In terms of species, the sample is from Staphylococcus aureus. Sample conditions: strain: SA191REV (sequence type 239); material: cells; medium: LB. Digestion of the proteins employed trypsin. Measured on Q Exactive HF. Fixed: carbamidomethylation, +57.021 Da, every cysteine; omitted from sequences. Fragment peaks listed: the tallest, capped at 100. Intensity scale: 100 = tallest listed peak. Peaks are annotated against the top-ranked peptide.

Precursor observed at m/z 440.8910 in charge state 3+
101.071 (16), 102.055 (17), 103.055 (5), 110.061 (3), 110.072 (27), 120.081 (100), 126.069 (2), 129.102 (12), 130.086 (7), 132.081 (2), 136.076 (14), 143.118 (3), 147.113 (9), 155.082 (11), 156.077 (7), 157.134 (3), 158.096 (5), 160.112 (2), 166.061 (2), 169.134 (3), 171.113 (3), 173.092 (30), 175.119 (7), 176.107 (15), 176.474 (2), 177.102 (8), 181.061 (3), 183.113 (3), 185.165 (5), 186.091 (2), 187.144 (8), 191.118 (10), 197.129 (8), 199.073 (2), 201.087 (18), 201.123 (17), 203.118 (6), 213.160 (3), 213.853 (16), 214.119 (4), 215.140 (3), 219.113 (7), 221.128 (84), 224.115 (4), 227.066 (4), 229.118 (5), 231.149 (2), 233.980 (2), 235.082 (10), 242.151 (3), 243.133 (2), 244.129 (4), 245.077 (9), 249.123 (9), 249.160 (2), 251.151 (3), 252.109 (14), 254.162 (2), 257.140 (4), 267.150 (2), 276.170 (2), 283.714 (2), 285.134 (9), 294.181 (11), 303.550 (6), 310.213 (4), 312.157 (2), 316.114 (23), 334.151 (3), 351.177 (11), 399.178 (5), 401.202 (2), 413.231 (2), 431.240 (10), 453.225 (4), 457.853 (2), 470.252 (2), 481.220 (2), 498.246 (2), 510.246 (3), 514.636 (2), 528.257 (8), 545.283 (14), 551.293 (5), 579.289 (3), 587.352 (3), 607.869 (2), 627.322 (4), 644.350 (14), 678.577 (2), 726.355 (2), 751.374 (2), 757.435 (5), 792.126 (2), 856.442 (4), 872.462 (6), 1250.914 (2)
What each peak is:
y1	147.113
y2	294.181
y3	431.240
y4	545.283
y5	644.350
y6	757.435
y7	872.462
b2	249.123
y1-H2O	129.102
y1-NH3	130.086
y2-H2O	276.170
y3-H2O	413.231
y4-NH3	528.257
y5-NH3	627.322
a2	221.128
int. AED	316.114
int. VNH	351.177
int. NHF	399.178
int. VNHF	498.246
imm. E	102.055
imm. H	110.072
imm. F	120.081
Best candidate: TFAEDIVNHFK
Estimated confidence: almost certain
Precursor mass error: +0.1 ppm; Matched intensity: 49%; Cleavages seen: 8 of 10; Measured neutral mass: 1319.651 Da